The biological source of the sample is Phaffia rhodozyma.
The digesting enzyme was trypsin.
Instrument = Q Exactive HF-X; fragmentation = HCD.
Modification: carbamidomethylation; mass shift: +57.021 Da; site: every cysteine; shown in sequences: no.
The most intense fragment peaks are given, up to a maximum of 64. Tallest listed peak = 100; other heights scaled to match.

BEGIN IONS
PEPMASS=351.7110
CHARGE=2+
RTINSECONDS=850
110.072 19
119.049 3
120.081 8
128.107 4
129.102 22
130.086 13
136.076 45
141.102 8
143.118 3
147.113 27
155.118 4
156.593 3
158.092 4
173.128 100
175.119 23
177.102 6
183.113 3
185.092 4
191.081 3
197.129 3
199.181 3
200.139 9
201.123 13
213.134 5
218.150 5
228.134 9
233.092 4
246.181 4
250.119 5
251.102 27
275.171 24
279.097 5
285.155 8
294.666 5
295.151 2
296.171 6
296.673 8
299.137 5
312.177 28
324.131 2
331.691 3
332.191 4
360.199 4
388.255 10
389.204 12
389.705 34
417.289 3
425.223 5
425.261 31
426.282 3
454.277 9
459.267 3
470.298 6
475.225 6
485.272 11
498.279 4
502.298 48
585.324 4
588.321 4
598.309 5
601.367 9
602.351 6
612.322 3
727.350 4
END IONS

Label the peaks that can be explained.
147.113 = y1, 218.150 = y2, 275.171 = y3, 388.255 = y4, 502.298 = y5, 601.367 = y6, 201.123 = b2, 485.272 = b5, 129.102 = y1-H2O, 130.086 = y1-NH3, 200.139 = y2-H2O, 183.113 = b2-H2O, 173.128 = a2, 285.155 = internal NIG

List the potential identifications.
TVNIGAK
Estimated confidence: confident, 99%

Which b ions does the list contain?
b2 and b5.

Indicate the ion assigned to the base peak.
The peak at m/z 173.128 is a2: the first 2 residues (TV), charge 1+, minus CO.